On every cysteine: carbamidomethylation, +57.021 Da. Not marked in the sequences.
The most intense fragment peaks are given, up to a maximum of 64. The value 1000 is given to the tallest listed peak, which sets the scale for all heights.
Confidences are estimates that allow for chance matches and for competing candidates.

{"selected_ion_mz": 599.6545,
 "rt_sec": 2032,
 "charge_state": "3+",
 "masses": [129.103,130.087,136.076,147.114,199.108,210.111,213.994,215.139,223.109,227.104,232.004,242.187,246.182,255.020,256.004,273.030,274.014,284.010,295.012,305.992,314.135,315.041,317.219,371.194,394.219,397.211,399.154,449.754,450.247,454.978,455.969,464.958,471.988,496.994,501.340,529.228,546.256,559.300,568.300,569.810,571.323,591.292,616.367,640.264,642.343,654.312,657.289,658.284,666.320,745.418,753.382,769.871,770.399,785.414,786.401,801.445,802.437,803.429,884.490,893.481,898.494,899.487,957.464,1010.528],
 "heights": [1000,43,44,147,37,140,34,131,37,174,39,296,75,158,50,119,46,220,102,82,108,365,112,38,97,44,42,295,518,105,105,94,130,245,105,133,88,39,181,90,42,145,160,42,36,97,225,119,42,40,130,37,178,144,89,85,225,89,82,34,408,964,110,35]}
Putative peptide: LKPESSQQPGQ[Deamidated]DALAVK - 0.95
Molecular formula: C77H129N21O28
Error: +5.6 ppm
From protein: E3 SUMO-protein ligase ZBED1 (ZBED1, O96006)
Protein positions: 97-113
Species: Homo sapiens
Measured neutral mass: 1795.942 Da
Order taken from the database: L1-K2, P3-S6, A13-L14
Marked peaks: 129.103 -> y1-H2O, 130.087 -> y1-NH3, 147.114 -> y1, 242.187 -> b2, 246.182 -> y2, 314.135 -> int. PES, 317.219 -> y3, 371.194 -> int. DALA, 399.154 -> int. PGQ[Deamidated]D, 450.247 -> y9^2, 501.340 -> y5, 529.228 -> int. PESSQ, 591.292 -> b11^2, 616.367 -> y6, 642.343 -> b6, 657.289 -> int. PESSQQ, 745.418 -> y7, 753.382 -> b7-NH3, 769.871 -> y15-NH3^2, 770.399 -> b7, 785.414 -> y8-NH3, 802.437 -> y8, 899.487 -> y9, 1010.528 -> y10-NH3

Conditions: Organism: Homo sapiens. The digesting enzyme was trypsin. Dissociation method: HCD.